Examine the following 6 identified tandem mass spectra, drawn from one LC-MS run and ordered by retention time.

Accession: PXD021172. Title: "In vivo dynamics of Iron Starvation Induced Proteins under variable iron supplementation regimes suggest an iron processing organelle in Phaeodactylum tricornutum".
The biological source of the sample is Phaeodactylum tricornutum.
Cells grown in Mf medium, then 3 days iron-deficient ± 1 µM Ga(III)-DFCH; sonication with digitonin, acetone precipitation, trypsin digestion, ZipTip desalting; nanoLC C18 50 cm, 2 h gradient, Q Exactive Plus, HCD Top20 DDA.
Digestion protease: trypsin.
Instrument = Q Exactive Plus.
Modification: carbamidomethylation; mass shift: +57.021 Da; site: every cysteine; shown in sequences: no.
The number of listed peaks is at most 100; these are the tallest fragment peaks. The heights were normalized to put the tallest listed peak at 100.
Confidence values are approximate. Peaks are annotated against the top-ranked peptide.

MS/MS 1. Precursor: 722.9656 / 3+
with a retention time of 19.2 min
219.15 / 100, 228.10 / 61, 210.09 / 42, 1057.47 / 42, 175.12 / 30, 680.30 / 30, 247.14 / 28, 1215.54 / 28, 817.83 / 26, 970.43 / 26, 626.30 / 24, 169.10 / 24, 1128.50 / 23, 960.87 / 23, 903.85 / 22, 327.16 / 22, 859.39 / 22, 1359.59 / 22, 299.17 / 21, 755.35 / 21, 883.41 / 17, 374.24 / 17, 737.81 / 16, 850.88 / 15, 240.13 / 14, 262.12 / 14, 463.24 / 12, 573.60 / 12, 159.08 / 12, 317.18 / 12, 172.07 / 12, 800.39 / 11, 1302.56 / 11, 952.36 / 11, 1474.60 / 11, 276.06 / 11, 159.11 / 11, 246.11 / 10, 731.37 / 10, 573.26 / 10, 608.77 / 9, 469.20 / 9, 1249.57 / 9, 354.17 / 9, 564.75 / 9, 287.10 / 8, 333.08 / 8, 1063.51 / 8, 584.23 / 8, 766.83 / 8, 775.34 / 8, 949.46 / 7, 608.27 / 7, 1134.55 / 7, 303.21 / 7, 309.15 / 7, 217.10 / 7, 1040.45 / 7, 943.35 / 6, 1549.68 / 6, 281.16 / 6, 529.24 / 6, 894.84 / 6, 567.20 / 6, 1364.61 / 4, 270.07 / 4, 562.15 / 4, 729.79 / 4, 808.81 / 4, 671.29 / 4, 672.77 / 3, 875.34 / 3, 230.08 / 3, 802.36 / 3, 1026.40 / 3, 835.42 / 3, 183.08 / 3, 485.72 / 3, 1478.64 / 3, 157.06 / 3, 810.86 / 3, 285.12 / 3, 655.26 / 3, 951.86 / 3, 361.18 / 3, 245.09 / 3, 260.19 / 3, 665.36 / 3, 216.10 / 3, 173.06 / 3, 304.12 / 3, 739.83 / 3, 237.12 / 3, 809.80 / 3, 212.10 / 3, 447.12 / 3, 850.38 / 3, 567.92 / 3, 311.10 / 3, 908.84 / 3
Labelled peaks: {"219.15": "a2", "228.10": "internal SSA-18", "1057.47": "y8", "175.12": "y1", "680.30": "y12(2+)", "247.14": "b2", "1215.54": "y10", "817.83": "y14(2+)", "970.43": "y7", "626.30": "y4", "1128.50": "y9", "960.87": "y17(2+)", "903.85": "y16(2+)", "1359.59": "y12", "755.35": "y5", "883.41": "y6", "737.81": "y13(2+)", "262.12": "internal FN", "463.24": "y3", "159.08": "internal SA", "172.07": "internal NG", "1302.56": "y11", "276.06": "internal DC", "246.11": "internal SSA", "608.77": "y10(2+) isotope", "564.75": "y9(2+)", "287.10": "internal NGD", "333.08": "internal GDC", "608.27": "y10(2+)", "303.21": "y2", "1040.45": "y8-17", "529.24": "y8(2+)", "894.84": "y16-18(2+)", "808.81": "y14-18(2+)", "671.29": "y12-18(2+)", "875.34": "y15(2+)", "485.72": "y7(2+)", "951.86": "y17-18(2+)", "361.18": "b3", "216.10": "internal SQ", "173.06": "internal GD", "447.12": "internal NGDC"}
Peptide candidates:
1) VFNGDCDGSSASSQEYCKR (99%)
Mass error: +0.3 ppm | From protein: Uncharacterized protein (PHATRDRAFT_43127, B7FQQ6)

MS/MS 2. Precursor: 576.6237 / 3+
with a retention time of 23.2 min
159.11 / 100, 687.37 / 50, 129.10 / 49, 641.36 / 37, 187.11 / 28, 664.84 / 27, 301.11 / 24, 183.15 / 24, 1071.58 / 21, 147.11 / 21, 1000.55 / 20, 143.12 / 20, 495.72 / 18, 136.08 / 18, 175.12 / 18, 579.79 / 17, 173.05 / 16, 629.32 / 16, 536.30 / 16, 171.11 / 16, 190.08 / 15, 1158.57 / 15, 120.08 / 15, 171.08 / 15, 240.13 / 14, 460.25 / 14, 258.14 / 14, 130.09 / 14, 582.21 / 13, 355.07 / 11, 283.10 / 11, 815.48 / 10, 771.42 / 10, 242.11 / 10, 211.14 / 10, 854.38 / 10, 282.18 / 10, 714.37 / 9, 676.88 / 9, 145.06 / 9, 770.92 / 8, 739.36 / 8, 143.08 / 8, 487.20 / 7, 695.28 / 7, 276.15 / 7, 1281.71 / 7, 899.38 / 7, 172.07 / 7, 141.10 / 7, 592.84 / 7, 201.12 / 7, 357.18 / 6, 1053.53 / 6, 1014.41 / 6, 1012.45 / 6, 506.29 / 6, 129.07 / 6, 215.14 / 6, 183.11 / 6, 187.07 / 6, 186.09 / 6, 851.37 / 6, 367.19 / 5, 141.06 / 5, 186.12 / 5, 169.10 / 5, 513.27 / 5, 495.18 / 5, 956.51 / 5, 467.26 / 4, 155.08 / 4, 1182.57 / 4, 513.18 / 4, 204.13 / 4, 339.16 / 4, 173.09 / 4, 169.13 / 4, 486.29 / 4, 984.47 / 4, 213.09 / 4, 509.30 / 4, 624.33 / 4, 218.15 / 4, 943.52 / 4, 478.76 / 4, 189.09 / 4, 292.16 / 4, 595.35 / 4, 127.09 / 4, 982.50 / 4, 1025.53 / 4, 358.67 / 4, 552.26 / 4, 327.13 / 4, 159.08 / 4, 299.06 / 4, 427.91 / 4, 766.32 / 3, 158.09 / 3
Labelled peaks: {"129.10": "y1-18", "664.84": "y12(2+)", "301.11": "b3", "147.11": "y1", "579.79": "y10(2+)", "173.05": "b2", "629.32": "y11(2+)", "1158.57": "y10", "258.14": "y2-18", "130.09": "y1-17", "283.10": "b3-18", "714.37": "y13(2+)", "145.06": "a2", "276.15": "y2", "1053.53": "y9-18", "956.51": "y8", "486.29": "y4", "478.76": "y8(2+)"}
Peptide candidates:
1) DGQVAVSDNERAPIEK (99%)
Mass error: +0.4 ppm | From protein: RanBD1 domain-containing protein (PHATRDRAFT_49127, B7G9K6)

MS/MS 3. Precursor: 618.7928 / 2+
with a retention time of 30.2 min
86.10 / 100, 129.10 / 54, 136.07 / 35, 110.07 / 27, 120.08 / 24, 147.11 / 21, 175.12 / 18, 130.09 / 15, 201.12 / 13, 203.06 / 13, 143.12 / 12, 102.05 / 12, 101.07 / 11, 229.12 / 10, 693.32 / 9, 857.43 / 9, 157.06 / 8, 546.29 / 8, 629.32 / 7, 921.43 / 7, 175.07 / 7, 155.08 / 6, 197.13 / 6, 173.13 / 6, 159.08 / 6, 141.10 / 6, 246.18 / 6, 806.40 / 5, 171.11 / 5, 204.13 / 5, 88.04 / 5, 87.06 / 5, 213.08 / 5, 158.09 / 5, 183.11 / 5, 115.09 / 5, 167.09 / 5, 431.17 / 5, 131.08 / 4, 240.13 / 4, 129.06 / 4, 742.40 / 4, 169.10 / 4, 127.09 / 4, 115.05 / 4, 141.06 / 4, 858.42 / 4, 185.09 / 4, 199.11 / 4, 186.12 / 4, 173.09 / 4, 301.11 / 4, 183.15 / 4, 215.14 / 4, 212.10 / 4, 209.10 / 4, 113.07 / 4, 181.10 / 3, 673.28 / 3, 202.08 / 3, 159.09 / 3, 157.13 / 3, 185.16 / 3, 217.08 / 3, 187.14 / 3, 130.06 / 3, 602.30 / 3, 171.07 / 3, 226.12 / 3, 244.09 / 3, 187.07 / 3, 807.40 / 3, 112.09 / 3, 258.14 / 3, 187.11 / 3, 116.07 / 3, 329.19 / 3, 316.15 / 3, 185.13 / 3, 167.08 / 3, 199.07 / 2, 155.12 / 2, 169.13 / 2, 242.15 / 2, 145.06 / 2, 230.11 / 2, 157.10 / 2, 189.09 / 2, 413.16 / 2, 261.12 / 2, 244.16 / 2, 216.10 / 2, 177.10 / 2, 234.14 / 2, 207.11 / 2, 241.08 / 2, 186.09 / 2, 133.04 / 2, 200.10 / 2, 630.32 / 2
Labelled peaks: {"86.10": "imm. L/I", "129.10": "y1-18", "147.11": "y1", "130.09": "y1-17", "203.06": "b2", "102.05": "imm. E", "693.32": "y6", "857.43": "y8-64", "546.29": "y5", "629.32": "y6-64", "921.43": "y8", "175.07": "a2", "246.18": "y2", "806.40": "y7", "88.04": "imm. D", "87.06": "imm. N", "431.17": "b4", "301.11": "internal GNE", "673.28": "b6-18", "316.15": "b3", "413.16": "b4-18"}
Peptide candidates:
1) SDLDLM[+15.9949]GNEVK (99%)
Mass error: +0.5 ppm | From protein: Mg-protoporphyrin IX chelatase (chlI, A0A6B9XTZ5)

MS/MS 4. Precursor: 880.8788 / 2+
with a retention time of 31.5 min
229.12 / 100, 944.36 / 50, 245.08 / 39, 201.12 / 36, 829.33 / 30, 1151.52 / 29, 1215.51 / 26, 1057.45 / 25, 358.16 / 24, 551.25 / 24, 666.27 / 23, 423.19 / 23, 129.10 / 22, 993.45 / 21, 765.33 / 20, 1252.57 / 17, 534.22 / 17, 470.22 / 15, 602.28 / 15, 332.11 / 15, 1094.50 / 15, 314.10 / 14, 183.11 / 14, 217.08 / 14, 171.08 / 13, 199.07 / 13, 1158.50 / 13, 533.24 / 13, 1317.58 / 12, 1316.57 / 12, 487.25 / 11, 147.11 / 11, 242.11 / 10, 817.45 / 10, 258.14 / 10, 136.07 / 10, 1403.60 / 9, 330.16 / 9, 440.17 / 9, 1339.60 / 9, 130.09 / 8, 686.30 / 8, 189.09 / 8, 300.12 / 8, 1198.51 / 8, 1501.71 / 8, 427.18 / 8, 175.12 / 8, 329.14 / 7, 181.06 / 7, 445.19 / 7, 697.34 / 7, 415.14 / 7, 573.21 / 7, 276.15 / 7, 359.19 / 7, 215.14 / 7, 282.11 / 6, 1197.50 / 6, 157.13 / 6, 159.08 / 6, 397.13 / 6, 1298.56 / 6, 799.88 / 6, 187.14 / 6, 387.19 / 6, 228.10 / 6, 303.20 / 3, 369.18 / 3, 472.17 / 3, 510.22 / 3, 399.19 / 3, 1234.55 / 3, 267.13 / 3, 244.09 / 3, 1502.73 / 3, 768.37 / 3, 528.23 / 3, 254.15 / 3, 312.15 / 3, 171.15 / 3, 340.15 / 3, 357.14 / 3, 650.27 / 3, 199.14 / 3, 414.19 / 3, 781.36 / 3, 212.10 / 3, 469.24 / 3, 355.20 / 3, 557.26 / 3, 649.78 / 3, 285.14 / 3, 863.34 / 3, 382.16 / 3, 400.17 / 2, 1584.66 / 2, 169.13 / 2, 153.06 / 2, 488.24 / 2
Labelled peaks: {"229.12": "b2", "944.36": "y7", "245.08": "internal DE", "201.12": "a2", "829.33": "y6", "1151.52": "y10-64", "1215.51": "y10", "1057.45": "y8", "358.16": "b3", "551.25": "y4", "666.27": "y5", "423.19": "y3", "129.10": "y1-18", "993.45": "y8-64", "765.33": "y6-64", "1252.57": "y11-64", "534.22": "y4-17", "602.28": "y5-64", "332.11": "internal DES", "1094.50": "y9-64", "314.10": "internal DES-18", "217.08": "internal ES", "171.08": "internal ST-18", "199.07": "internal ES-18", "1158.50": "y9", "533.24": "y4-18", "1317.58": "y11 isotope", "1316.57": "y11", "487.25": "y4-64", "147.11": "y1", "258.14": "y2-18", "136.07": "imm. Y", "1403.60": "y12", "330.16": "a3", "1339.60": "y12-64", "130.09": "y1-17", "686.30": "b7-18", "189.09": "internal ST", "1198.51": "y10-18 isotope", "427.18": "b4-18", "445.19": "b4", "276.15": "y2", "359.19": "y3-64", "215.14": "internal TI", "1197.50": "y10-18", "159.08": "internal TG", "1298.56": "y11-18", "187.14": "internal TI-28", "387.19": "internal GTID", "244.09": "internal DQ", "528.23": "b5-18", "340.15": "b3-18", "650.27": "y11-17(2+)", "649.78": "y11-18(2+)"}
Peptide candidates:
1) LDESTGTIDYDQM[+15.9949]EK (99%)
Mass error: -1.6 ppm | From protein: Serine hydroxymethyltransferase (PTTT1_LOCUS3759, A0A8J9SY72)

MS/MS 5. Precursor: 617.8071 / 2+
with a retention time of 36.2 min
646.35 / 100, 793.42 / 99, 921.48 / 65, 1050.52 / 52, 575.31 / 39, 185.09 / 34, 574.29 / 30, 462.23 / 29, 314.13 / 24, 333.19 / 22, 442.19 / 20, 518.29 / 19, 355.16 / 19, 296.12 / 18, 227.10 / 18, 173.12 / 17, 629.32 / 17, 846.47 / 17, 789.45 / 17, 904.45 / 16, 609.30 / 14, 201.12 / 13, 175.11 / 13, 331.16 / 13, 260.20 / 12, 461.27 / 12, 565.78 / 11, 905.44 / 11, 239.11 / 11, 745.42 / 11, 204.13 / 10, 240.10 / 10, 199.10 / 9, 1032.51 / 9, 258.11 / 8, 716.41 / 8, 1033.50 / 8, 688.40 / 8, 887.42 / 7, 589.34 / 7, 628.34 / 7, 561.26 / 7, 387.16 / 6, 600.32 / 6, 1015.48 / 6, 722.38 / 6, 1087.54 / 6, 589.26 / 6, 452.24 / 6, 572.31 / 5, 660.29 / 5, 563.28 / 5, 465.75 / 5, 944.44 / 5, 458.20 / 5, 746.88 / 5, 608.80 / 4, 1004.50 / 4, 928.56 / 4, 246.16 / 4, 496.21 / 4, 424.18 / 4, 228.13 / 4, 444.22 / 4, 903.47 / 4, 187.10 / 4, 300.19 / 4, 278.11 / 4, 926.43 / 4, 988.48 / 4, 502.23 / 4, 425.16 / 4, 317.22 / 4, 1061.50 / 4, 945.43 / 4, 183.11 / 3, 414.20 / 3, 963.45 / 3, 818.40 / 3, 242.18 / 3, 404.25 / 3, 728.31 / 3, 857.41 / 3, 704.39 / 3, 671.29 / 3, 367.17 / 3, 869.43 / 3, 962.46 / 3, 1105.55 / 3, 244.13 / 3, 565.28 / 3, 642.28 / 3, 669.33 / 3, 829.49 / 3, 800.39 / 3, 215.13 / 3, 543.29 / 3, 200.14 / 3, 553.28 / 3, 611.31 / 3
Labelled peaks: {"646.35": "y6", "793.42": "y7", "921.48": "y8", "1050.52": "y9", "575.31": "y5", "574.29": "y10(2+)", "462.23": "y4", "314.13": "b3", "333.19": "y3", "442.19": "b4", "355.16": "internal PEQ", "296.12": "b3-18", "227.10": "internal PE", "629.32": "y6-17", "904.45": "y8-17", "565.78": "y10-17(2+)", "240.10": "internal EQ-18", "1032.51": "y9-18", "258.11": "internal EQ", "628.34": "y6-18", "561.26": "a5", "589.26": "b5", "452.24": "y8-18(2+)", "660.29": "b6", "608.80": "precursor-18(2+)", "246.16": "y2", "424.18": "b4-18", "444.22": "y4-18", "903.47": "y8-18", "502.23": "internal PEQF", "425.16": "b4-17", "414.20": "a4", "642.28": "b6-18"}
Peptide candidates:
1) SPEQFALESAR (99%)
Mass error: +0.6 ppm | From protein: Uncharacterized protein (PTTT1_LOCUS54474, A0A8J9SI47)

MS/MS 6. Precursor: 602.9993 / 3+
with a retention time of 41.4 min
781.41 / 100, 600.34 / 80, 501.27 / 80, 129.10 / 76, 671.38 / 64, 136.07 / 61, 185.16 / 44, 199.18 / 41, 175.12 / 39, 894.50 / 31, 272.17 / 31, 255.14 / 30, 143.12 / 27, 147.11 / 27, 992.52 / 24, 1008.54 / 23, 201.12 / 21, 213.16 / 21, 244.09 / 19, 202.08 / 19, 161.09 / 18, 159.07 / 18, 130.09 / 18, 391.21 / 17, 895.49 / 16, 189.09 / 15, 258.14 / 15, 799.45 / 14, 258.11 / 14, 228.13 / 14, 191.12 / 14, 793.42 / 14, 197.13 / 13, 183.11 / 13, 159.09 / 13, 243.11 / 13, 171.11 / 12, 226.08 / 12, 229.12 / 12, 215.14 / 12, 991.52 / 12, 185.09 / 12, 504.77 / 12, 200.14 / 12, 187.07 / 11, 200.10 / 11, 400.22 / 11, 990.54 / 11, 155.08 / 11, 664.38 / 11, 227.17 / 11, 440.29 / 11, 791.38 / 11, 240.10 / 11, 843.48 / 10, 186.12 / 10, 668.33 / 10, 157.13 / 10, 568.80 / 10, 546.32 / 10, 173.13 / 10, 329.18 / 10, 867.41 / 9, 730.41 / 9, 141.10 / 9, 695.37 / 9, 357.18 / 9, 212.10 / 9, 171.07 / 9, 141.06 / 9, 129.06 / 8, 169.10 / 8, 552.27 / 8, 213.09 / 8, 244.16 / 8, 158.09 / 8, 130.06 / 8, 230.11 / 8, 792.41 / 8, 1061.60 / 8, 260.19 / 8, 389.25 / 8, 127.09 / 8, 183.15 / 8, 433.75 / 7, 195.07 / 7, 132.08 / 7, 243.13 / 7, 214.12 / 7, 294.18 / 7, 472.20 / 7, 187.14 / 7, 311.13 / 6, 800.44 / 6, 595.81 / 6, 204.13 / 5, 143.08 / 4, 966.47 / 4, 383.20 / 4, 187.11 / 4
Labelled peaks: {"781.41": "b7", "600.34": "y5", "501.27": "y4", "671.38": "y6", "175.12": "y1", "894.50": "b8", "272.17": "y2", "255.14": "y2-17", "143.12": "a2", "1008.54": "b9", "391.21": "b7(2+)", "171.11": "b2", "991.52": "b9-17", "504.77": "b9(2+)", "400.22": "y3", "440.29": "b4", "568.80": "b10(2+)", "695.37": "b13-18(2+)", "158.09": "y1-17", "472.20": "internal EDIN", "595.81": "b11-17(2+)", "383.20": "y3-17"}
Peptide candidates:
1) LGLRPEDINQAVTQPR (99%)
Mass error: +0.7 ppm | From protein: ABC1 atypical kinase-like domain-containing protein (PHATRDRAFT_12121, B7FY63)